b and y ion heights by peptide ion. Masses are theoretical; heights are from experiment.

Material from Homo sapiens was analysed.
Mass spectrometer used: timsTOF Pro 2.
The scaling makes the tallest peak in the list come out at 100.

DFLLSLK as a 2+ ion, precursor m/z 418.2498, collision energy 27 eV
260.197  41 "y2"
347.229  42 "y3"
376.187  57 "b3"
460.313  40 "y4"
573.397  100 "y5"
720.465  59 "y6"

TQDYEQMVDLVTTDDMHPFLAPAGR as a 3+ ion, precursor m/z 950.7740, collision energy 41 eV
345.140  60 "b3"
508.204  51 "b4"
606.303  100 "y11^2+"
637.246  49 "b5"
714.340  43 "y13^2+"
765.305  50 "b6"
814.398  52 "y15^2+"
828.473  73 "y8"
896.345  63 "b7"
928.454  87 "y17^2+"
965.532  29 "y9"
977.988  46 "y18^2+"
995.414  51 "b8"
1011.925  65 "b17^2+"
1096.572  98 "y10"
1107.538  49 "y20^2+"
1211.599  39 "y11"
1253.591  83 "y22^2+"
1311.104  69 "y23^2+"
1627.790  29 "y15"

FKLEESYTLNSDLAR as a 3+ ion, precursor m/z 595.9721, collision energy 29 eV
359.240  33 "y3"
445.241  100 "y8^2+"
474.267  22 "y4"
499.745  74 "b8^2+"
561.299  84 "y5"
647.340  66 "b5"
675.342  40 "y6"
699.331  52 "y12^2+"
734.372  23 "b6"
788.426  23 "y7"
889.474  39 "y8"
897.435  19 "b7"
998.483  18 "b8"
1111.567  33 "b9"

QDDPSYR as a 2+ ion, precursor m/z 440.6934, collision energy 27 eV
338.182  97 "y2"
359.120  90 "b3"
425.214  67 "y3"
522.267  87 "y4"
637.294  100 "y5"
752.321  10 "y6"

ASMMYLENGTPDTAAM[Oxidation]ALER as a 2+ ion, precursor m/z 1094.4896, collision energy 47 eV
417.246  89 "y3"
488.283  100 "y4"
635.318  81 "y5"
706.355  87 "y6"
940.390  53 "b8"
1090.520  72 "y10"
1098.459  58 "b10"

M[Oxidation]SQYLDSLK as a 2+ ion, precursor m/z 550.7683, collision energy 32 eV
260.197  69 "y2"
363.133  81 "b3"
462.256  77 "y4"
526.197  13 "b4"
575.340  39 "y5"
639.281  22 "b5"
738.403  100 "y6"
754.308  58 "b6"
841.340  55 "b7"
866.462  57 "y7"
953.494  95 "y8"
954.424  53 "b8"

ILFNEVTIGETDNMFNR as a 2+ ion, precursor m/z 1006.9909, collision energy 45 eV
436.230  100 "y3"
716.398  65 "b6"
987.551  50 "b9"
1026.431  56 "y8"
1083.452  22 "y9"
1297.584  47 "y11"

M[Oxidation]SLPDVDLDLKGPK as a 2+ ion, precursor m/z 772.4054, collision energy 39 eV
235.075  70 "b2"
348.159  76 "b3"
542.366  62 "y5"
560.238  100 "b5"
657.393  93 "y6"
984.572  60 "y9"
1099.599  31 "y10"
1196.652  79 "y11"

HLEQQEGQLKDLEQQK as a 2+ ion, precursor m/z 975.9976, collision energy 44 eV
508.251  45 "b4"
532.273  100 "y4"
645.357  64 "y5"
760.384  75 "y6"
765.353  46 "b6"
950.433  62 "b8"
1191.612  70 "b10"
1306.639  73 "b11"
1315.685  68 "y11"
1443.744  56 "y12"

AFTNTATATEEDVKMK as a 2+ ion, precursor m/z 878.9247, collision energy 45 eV
406.248  9 "y3"
707.336  100 "b7"
879.421  96 "b9"
979.477  50 "y8"
1050.514  57 "y9"
1151.561  53 "y10"
1222.598  69 "y11"
1323.646  93 "y12"
1437.689  85 "y13"

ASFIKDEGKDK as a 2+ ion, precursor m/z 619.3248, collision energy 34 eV
576.299  78 "y5"
691.326  86 "y6"
819.421  100 "y7"
976.510  97 "b9"
1079.573  99 "y9"

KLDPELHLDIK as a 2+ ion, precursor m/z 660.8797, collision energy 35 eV
260.197  36 "y2"
357.213  90 "b3"
375.224  20 "y3"
454.266  93 "b4"
583.309  80 "b5"
625.367  100 "y5"
696.393  60 "b6"
833.452  39 "b7"
946.536  79 "b8"
964.546  55 "y8"
1061.563  45 "b9"
1079.573  98 "y9"
1174.647  32 "b10"
1192.657  31 "y10"